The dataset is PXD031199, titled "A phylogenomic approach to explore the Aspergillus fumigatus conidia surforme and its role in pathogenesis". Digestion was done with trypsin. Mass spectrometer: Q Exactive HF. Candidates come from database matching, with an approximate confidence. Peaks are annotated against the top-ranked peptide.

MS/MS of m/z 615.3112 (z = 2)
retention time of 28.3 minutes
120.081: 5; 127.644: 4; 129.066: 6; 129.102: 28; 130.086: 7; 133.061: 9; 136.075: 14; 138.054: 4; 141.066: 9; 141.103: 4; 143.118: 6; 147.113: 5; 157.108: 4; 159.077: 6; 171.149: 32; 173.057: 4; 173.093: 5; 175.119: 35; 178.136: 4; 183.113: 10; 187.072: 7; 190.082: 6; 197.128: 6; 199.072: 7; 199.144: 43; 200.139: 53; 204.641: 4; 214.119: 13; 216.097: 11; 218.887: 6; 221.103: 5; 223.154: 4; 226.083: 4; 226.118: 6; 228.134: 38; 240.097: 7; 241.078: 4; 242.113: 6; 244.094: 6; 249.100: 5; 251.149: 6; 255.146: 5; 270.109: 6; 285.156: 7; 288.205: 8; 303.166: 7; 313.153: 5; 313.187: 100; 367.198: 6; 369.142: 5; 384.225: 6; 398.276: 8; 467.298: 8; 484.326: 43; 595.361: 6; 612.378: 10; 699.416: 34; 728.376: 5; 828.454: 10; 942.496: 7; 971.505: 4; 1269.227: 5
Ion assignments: 175.119 -> y1, 288.205 -> y2, 484.326 -> y4, 612.378 -> y5, 699.416 -> y6, 828.454 -> y7, 942.496 -> y8, 187.072 -> b2, 157.108 -> y1-H2O, 467.298 -> y4-NH3, 595.361 -> y5-NH3, 270.109 -> b3-H2O, 159.077 -> a2, 313.153 -> int(SQP)
Assignment: ADTNESQPVLR
Confidence in the match: 0.99
Elemental formula: C50H84N16O20; Monoisotopic mass: 1228.6048 Da; Backbone bonds with an ion: 8 of 10; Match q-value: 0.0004; Order taken from the database: A1-D2, P8-V9